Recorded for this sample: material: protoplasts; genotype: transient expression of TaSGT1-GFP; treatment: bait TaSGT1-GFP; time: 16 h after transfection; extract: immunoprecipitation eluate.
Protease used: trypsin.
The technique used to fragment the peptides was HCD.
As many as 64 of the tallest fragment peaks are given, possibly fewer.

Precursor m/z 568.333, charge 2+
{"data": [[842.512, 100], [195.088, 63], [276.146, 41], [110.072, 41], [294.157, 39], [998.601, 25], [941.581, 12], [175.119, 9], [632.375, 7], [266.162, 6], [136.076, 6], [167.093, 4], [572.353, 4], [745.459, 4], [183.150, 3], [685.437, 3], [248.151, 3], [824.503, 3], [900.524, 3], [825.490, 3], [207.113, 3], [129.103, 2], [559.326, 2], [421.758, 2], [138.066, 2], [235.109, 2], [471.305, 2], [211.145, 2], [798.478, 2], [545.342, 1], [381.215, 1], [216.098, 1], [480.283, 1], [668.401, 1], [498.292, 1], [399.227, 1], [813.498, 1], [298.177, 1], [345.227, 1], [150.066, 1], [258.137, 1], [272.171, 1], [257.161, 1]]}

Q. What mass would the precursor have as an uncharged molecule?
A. 1134.651 Da, from (m/z − 1.00728) × 2.

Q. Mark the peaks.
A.
mz,ion
110.072,H immonium
167.093,a2
175.119,y1
183.150,internal-PI-CO
195.088,b2
211.145,internal-PI
257.161,y2-NH3
266.162,a3
276.146,b3-H2O
294.157,b3
298.177,internal-PIS
345.227,y3
399.227,internal-PIST
421.758,y8++
498.292,internal-PISTV
545.342,y5
559.326,p-H2O++
632.375,y6
745.459,y7
824.503,y8-H2O
825.490,y8-NH3
842.512,y8
941.581,y9
998.601,y10

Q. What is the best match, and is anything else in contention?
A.
1) HGVPISTVAVR, confident

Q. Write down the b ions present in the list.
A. b2 and b3.

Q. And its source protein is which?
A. NADP-dependent oxidoreductase domain-containing protein (CFC21_060062, A0A9R1GSC9), residues 316 to 326; the same sequence is also encoded elsewhere (other genes: 2).